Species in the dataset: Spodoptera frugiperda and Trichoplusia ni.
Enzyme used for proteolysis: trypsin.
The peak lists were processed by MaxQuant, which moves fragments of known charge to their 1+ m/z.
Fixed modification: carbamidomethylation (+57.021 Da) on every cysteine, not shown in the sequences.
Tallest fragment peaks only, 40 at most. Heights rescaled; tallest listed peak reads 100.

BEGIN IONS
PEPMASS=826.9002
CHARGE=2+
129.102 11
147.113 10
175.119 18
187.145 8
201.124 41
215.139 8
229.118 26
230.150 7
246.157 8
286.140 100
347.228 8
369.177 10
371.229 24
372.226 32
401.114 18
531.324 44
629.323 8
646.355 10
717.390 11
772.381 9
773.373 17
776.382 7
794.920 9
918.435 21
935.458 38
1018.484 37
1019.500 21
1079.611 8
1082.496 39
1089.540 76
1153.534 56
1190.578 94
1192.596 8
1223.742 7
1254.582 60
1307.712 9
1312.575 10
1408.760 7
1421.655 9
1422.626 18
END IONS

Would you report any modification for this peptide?
Yes. Reportable: oxidation on M7 and dioxidation on W8.

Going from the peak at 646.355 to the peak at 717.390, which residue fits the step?
Gap 71.035: alanine (A), residue mass 71.037.

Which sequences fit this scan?
LGDITAM[Oxidation]W[Dioxidation]ADATLAR
Confidence: 0.90

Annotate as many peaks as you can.
175.12 y1+, 187.15 IT-CO internal, 201.12 DI-CO internal, 215.14 IT internal, 229.12 DI internal, 246.16 y2+, 286.14 b3+, 531.32 y5+, 629.32 y6-NH3+, 646.36 y6+, 717.39 y7+, 918.44 y8-NH3+, 935.46 y8+, 1082.50 y9+, 1089.54 y10-CH4SO+, 1153.53 y10+, 1190.58 y11-CH4SO+, 1254.58 y11+

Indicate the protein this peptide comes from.
UDP-glucose 4-epimerase (LOC113503711, A0A7E5WLG4, Trichoplusia ni), residues 303 to 317.

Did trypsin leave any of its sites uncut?
No missed cleavages.

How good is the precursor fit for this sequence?
With a calculated m/z of 826.9011, the error comes to -1.0 ppm.

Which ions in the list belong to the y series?
y1, y2, y5, y6, y7, y8, y9, y10 and y11.